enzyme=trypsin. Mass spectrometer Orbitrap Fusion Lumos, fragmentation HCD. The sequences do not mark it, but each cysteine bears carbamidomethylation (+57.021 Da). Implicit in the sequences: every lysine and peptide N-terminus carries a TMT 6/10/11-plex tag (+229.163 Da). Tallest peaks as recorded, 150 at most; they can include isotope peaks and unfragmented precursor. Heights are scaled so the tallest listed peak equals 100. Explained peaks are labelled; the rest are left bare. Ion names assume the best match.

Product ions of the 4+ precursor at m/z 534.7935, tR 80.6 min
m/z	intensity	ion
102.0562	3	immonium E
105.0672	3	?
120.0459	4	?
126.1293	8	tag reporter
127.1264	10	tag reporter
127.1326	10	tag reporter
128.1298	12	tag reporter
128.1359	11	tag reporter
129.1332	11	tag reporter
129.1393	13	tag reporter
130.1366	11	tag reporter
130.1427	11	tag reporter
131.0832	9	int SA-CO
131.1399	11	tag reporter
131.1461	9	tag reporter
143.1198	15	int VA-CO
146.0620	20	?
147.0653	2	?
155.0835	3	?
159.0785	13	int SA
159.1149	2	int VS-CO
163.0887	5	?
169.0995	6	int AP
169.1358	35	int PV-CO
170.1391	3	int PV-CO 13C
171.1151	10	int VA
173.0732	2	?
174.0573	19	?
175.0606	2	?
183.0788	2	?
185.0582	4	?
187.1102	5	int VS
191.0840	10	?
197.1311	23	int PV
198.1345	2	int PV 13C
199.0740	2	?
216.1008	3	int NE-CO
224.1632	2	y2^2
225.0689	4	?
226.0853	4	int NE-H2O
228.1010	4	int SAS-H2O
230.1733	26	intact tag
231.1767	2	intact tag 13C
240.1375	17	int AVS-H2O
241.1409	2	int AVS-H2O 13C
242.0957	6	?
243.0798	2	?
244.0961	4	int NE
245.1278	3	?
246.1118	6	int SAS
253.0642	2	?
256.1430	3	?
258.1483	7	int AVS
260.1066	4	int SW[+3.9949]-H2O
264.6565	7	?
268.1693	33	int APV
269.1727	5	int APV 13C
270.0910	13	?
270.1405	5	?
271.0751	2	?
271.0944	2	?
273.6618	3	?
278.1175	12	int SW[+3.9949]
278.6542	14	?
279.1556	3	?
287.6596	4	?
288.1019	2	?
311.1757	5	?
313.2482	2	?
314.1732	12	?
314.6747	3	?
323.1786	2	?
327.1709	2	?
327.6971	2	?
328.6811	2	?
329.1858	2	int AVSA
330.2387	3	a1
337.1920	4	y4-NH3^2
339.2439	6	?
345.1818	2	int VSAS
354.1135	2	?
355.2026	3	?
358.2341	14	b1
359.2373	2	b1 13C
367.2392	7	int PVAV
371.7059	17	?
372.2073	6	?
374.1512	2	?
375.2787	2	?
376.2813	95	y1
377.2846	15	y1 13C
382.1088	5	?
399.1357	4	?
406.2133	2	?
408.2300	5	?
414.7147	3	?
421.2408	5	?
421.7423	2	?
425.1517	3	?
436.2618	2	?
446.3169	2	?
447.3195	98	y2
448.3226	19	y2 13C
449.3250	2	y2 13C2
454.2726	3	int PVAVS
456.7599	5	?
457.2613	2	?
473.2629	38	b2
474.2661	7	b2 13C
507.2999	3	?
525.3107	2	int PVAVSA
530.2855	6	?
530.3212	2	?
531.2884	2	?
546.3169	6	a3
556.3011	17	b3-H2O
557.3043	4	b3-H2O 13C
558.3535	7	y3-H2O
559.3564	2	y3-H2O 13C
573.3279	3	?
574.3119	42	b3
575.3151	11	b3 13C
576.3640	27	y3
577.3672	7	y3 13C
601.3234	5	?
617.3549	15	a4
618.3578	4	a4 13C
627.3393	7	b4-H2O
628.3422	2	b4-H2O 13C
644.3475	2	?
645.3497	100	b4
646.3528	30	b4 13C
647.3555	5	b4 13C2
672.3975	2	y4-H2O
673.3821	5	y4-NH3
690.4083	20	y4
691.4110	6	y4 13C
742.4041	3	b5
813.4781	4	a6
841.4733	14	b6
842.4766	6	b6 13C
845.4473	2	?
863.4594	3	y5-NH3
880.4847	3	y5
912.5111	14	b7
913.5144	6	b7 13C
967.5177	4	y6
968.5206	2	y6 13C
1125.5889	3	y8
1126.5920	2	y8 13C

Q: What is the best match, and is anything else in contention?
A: QDTAPVAVSASW[+3.9949]NEAK
Assignment confidence: 0.90

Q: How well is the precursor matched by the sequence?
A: m/z calculated: 534.7889. Resulting error: +8.6 ppm.

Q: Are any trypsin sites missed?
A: No.